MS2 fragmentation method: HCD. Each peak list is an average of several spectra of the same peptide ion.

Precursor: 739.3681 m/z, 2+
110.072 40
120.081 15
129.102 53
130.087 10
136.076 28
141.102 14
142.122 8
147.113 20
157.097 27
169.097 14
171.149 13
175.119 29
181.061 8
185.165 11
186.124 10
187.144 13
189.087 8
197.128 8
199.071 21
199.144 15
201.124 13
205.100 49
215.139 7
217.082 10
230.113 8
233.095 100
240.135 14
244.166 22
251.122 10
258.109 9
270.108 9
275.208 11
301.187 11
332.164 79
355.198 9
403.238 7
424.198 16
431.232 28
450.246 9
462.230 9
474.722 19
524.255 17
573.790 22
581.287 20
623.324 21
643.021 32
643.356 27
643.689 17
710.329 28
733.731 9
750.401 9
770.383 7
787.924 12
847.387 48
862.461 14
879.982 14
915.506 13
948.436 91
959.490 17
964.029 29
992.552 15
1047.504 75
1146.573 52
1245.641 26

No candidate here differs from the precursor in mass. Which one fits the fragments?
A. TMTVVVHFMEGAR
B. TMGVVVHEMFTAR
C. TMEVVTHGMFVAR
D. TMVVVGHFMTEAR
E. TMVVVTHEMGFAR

Answer: E
Matched b and y fragment ions: 8 for A, 4 for B, 4 for C, 12 for D and 17 for E.

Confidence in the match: 99%
Annotation:
* 110.072 = imm H
* 120.081 = imm F
* 171.149 = int(VV-CO)
* 175.119 = y1
* 199.144 = int(VV)
* 201.124 = int(VT)
* 205.100 = a2
* 233.095 = b2
* 332.164 = b3
* 403.238 = a4
* 424.198 = y7^2
* 431.232 = b4
* 450.246 = y4
* 474.722 = y8^2
* 524.255 = y9^2
* 573.790 = y10^2
* 581.287 = y5
* 623.324 = y11^2
* 710.329 = y6
* 750.401 = b7-H2O
* 847.387 = y7
* 948.436 = y8
* 1047.504 = y9
* 1146.573 = y10
* 1245.641 = y11